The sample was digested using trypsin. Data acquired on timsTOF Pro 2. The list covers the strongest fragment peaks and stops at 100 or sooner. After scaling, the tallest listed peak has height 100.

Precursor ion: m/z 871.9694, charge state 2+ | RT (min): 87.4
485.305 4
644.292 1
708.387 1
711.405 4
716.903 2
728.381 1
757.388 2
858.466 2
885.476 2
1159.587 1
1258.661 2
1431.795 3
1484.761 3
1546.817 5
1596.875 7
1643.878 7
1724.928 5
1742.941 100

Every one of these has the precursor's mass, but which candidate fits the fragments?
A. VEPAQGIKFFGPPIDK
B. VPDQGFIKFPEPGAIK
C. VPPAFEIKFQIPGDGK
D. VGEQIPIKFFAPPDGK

B fits best.

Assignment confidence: very high, 99%
Marked peaks:
mz,ion
1742.94,precursor
1643.88,y15
1546.82,y14
485.31,y5
711.41,y7
1431.80,y13
885.48,b8
1258.66,b11
858.47,y8
757.39,b7
644.29,b6